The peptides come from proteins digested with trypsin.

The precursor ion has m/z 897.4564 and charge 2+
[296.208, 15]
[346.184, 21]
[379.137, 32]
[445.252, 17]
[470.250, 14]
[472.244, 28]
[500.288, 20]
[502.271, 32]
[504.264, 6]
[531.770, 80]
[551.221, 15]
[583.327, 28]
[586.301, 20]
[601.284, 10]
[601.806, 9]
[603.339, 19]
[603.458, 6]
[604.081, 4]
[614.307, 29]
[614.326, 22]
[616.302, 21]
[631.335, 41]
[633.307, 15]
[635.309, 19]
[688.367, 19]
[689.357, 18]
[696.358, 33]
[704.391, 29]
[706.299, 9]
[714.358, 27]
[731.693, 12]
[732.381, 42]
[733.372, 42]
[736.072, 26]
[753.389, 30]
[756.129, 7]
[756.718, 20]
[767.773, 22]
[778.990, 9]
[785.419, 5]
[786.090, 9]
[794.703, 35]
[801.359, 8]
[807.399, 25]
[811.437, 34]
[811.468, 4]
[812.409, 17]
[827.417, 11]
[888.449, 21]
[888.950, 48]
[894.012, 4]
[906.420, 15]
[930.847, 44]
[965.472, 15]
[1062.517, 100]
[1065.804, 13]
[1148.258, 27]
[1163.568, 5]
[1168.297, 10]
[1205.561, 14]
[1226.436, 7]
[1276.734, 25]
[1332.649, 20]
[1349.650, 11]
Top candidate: VTIMWTPPDSAVTGYR
Confidence in the match: 0.90
PTMs: none | Precursor error: +9.2 ppm | Share of listed intensity explained: 33% | Bonds covered: 5 of 15 | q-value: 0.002 | Residues whose order the peaks leave open: V1-M4, P8-D9, S10-R16
Peak annotations: b4 445.252 | y10^2 531.770 | a5 603.339 | b5 631.335 | b6-H2O 714.358 | b6 732.381 | y7 753.389 | prec-H2O^2 888.449 | prec-NH3^2 888.950 | y9 965.472 | y10 1062.517 | y11 1163.568 | y12 1349.650